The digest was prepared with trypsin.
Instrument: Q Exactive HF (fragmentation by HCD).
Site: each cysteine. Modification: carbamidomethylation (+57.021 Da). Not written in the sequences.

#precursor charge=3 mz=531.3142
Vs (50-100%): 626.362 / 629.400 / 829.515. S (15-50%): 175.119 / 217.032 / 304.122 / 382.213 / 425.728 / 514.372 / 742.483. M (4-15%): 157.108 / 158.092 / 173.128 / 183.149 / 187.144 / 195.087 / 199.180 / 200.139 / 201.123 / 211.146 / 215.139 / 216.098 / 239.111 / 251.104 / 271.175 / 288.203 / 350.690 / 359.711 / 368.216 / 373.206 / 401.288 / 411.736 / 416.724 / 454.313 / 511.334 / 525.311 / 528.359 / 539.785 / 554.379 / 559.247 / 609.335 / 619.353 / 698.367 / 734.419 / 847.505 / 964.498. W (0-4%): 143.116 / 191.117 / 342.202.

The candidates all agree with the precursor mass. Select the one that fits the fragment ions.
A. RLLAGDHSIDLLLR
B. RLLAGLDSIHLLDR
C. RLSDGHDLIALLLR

(A)

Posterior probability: 0.99
Peak assignments:
- 626.362: b6
- 629.400: y5
- 829.515: y7
- 742.483: y6
- 514.372: y4
- 175.119: y1
- 382.213: b7++
- 425.728: b8++
- 525.311: prec-H2O+++
- 401.288: y3
- 201.123: int SI
- 416.724: b8-H2O++
- 539.785: b10++
- 157.108: y1-H2O
- 173.128: int SI-CO
- 158.092: y1-NH3
- 609.335: b6-NH3
- 511.334: b5
- 288.203: y2
- 271.175: y2-NH3
- 454.313: b4
- 373.206: b7-H2O++
- 342.202: int IDL